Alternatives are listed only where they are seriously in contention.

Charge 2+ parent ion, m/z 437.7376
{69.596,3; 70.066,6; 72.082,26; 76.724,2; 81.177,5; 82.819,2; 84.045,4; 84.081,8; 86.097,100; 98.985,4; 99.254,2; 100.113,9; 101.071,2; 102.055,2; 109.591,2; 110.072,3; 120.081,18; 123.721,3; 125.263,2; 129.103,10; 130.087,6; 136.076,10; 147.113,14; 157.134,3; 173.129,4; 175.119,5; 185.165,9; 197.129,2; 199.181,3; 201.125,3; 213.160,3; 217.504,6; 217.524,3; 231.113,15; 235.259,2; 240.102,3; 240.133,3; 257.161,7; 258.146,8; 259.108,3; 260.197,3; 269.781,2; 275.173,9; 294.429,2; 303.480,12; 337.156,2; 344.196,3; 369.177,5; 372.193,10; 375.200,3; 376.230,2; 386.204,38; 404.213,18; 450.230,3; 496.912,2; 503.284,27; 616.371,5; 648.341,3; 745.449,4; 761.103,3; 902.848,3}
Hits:
* (pyro)-QFLVEQK (99%)
Elemental formula: C41H63N9O12; Monoisotopic mass: 873.4596 Da; Matched intensity: 71%; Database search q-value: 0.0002; Source protein: 5'-nucleotidase domain-containing protein 1 (Nt5a, Q961B3); Taxon: Drosophila melanogaster; Stretches of unproven order: Q1-F2
Fragment assignments: 147.113 [y1+] | 275.173 [y2+] | 404.213 [y3+] | 503.284 [y4+] | 616.371 [y5+] | 259.108 [b2+] | 372.193 [b3+] | 129.103 [y1-H2O+] | 130.087 [y1-NH3+] | 257.161 [y2-H2O+] | 258.146 [y2-NH3+] | 386.204 [y3-H2O+] | 84.045 [a1+] | 231.113 [a2+] | 344.196 [a3+] | 185.165 [int LV-CO] | 213.160 [int LV] | 72.082 [Imm-V] | 84.081 [Imm-K-NH3] | 86.097 [Imm-L/I] | 101.071 [Imm-Q] | 102.055 [Imm-E] | 120.081 [Imm-F]

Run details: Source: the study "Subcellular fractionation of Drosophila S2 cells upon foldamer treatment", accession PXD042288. The origin of the sample is Drosophila melanogaster. The sample: material: cultured cells; medium: Schneider's Drosophila medium; time: 48 h. Digestion: trypsin. Fragmentation: HCD; instrument: Q Exactive HF.